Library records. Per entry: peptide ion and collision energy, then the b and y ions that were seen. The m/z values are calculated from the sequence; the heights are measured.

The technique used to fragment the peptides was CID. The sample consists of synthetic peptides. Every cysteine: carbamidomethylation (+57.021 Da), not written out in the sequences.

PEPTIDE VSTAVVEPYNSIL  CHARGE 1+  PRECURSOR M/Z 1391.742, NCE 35
458.261 20 b5
557.329 120 b6
686.372 140 b7
706.377 999 y6
835.420 290 y7
934.488 130 y8
946.488 90 b9
1033.556 50 y9
1060.531 160 b10
1104.594 40 y10
1147.563 310 b11
1205.641 50 y11
1260.647 619 b12

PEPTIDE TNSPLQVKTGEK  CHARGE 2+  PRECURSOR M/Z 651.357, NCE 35
216.098 130 b2
276.155 10 y2
303.130 90 b3
333.177 50 y3
395.227 20 y7++
400.183 20 b4
434.225 180 y4
451.769 40 y8++
485.272 20 b9++
500.295 450 y9++
513.267 20 b5
543.811 999 y10++
562.320 689 y5
578.304 40 b11++
600.833 160 y11++
661.388 170 y6
740.394 70 b7
789.446 200 y7
868.489 20 b8
902.531 70 y8
969.536 60 b9
999.583 759 y9
1026.558 20 b10
1086.615 240 y10
1155.600 130 b11

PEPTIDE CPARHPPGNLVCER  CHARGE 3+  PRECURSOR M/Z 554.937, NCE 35
175.119 30 y1
311.648 40 b5++
329.128 10 b3
360.174 40 b6++
408.700 30 b7++
437.211 30 b8++
464.192 60 y3
472.735 80 y8++
485.229 70 b4
494.233 50 b9++
521.261 999 y9++
563.261 60 y4
589.790 30 y10++
600.309 30 b11++
622.288 509 b5
667.841 40 y11++
676.345 40 y5
680.324 10 b12++
703.359 70 y12++
719.341 20 b6
744.845 80 b13++
751.886 40 y13++
790.388 20 y6
847.409 50 y7
944.462 90 y8
1041.515 20 y9

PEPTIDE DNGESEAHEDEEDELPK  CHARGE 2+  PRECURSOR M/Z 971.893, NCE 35
357.250 50 y3
416.141 20 b4
485.181 30 b9++
486.292 260 y4
487.719 40 y8++
542.694 20 b10++
552.241 10 y9++
601.319 110 y5
620.770 40 y10++
632.216 40 b6
656.289 60 y11++
671.737 30 b12++
703.253 80 b7
720.810 30 y12++
729.250 30 b13++
730.362 110 y6
764.326 300 y13++
793.772 60 b14++
828.847 60 y14++
840.312 250 b8
850.314 10 b15++
857.358 350 y15++
859.404 300 y7
898.840 50 b16++
914.379 999 y16++
974.431 20 y8
1084.381 290 b10
1103.474 370 y9
1213.424 150 b11
1240.533 609 y10
1311.570 450 y11
1342.467 190 b12
1440.613 150 y12
1457.494 420 b13
1527.645 140 y13
1586.536 210 b14
1699.620 899 b15

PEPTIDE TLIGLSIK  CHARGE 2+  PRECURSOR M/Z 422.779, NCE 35
215.139 400 b2
315.713 20 y6++
328.223 70 b3
347.229 20 y3
372.255 10 y7++
460.313 20 y4
517.334 240 y5
630.419 999 y6

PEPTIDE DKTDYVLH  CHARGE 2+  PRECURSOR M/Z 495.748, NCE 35
156.077 190 y1
244.129 260 b2
266.150 20 y4++
269.161 130 y2
312.137 20 b5++
323.663 20 y5++
345.177 110 b3
361.671 110 b6++
368.229 60 y3
374.187 40 y6++
418.213 110 b7++
438.235 949 y7++
460.204 270 b4
531.293 180 y4
623.267 60 b5
646.320 380 y5
722.336 100 b6
747.367 999 y6
835.420 380 b7

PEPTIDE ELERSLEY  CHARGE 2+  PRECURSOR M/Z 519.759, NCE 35
182.081 999 y1
243.134 51 b2
311.124 228 y2
372.177 13 b3
398.695 63 y6++
424.208 38 y3
429.222 202 b7++
455.237 25 y7++
511.240 519 y4
615.310 38 b5
667.341 63 y5
728.394 177 b6
796.384 101 y6
857.436 999 b7

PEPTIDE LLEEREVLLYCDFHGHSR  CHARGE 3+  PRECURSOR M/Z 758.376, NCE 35
227.175 30 b2
228.619 20 y4++
262.151 60 y2
297.149 90 y5++
356.218 30 b3
370.683 150 y6++
385.706 20 b6++
399.210 70 y3
428.196 30 y7++
435.240 30 b7++
456.231 470 y4
485.261 60 b4
491.782 60 b8++
508.212 130 y8++
548.324 50 b9++
589.743 260 y9++
593.290 230 y5
641.362 70 b5
646.285 120 y10++
702.828 100 y11++
709.871 120 b11++
740.359 999 y6
752.362 120 y12++
767.385 20 b12++
770.404 50 b6
816.883 40 y13++
840.919 170 b13++
855.386 280 y7
869.473 240 b7
894.934 100 y14++
909.448 270 b14++
937.959 180 b15++
959.455 90 y15++
982.557 320 b8
1006.488 200 b16++
1015.416 430 y8
1023.976 90 y16++
1050.004 80 b17++
1080.518 30 y17++
1095.641 360 b9
1178.480 180 y9
1258.704 120 b10
1291.564 30 y10
1418.735 20 b11
1533.762 110 b12
1680.830 70 b13

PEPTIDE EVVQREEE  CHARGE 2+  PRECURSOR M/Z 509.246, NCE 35
148.060 143 y1
229.118 174 b2
277.103 127 y2
328.187 79 b3
345.656 111 y5++
371.198 48 b6++
395.190 840 y6++
406.146 95 y3
435.719 238 b7++
444.725 174 y7++
456.245 206 b4
562.247 856 y4
612.346 159 b5
690.305 999 y5
741.389 143 b6
789.374 507 y6
870.432 270 b7
888.442 16 y7